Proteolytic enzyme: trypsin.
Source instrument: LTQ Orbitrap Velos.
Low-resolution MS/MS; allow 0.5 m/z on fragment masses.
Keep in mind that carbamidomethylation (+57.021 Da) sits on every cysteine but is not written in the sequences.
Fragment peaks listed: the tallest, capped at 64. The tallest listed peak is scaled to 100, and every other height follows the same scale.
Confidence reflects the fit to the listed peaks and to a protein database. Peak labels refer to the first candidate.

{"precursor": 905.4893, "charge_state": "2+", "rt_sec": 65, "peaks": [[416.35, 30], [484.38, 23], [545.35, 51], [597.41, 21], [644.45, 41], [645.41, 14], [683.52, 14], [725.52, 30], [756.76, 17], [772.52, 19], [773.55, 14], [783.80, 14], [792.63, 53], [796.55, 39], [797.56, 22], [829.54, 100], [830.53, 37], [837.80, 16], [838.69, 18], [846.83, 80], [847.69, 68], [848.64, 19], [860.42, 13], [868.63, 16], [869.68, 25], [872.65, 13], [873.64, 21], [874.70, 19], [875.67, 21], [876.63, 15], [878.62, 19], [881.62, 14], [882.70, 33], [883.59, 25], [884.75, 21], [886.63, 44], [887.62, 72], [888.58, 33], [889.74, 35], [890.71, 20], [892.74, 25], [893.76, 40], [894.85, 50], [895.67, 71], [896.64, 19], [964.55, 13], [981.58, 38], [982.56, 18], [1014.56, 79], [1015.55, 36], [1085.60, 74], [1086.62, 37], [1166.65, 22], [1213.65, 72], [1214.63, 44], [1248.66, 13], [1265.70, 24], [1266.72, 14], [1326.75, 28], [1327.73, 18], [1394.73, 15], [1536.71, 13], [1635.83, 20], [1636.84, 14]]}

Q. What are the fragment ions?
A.
| m/z | ion |
|---|---|
| 416.35 | y4 |
| 545.35 | y5 +E |
| 644.45 | y6 +V |
| 772.52 | y7 +Q |
| 829.54 | y8 +G |
| 1014.56 | y10 +NA |
| 1085.60 | y11 +A |
| 1213.65 | y12 +Q |
| 1326.75 | y13 +I |
| 792.63 | y16^2 +AGE |
| 484.38 | b5 |
| 597.41 | b6 +I |
| 725.52 | b7 +Q |
| 796.55 | b8 +A |
| 981.58 | b10 +NA |
| 1166.65 | b12 +GQ |
| 1265.70 | b13 +V |
| 1394.73 | b14 +E |
| 1536.71 | b16 +AA |
| 1635.83 | b17 +V |
| 964.55 | b10-NH3 |
| 1248.66 | b13-NH3 |
| 645.41 | y6 M+1 |
| 797.56 | b8 M+1 |
| 830.53 | y8 M+1 |
| 982.56 | b10 M+1 |
| 1015.55 | y10 M+1 |
| 1086.62 | y11 M+1 |
| 1214.63 | y12 M+1 |
| 1266.72 | b13 M+1 |
| 1327.73 | y13 M+1 |
| 1636.84 | b17 M+1 |

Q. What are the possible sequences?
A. {"IIAGEIQANAGQVEAAVR": 0.99}

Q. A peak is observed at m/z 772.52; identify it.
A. At m/z 772.52: y7, corresponding to the last 7 residues (QVEAAVR), charge 1+.

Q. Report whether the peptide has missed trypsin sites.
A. No missed cleavages.

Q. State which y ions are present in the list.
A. y4, y5, y6, y7, y8, y10, y11, y12, y13 and y16.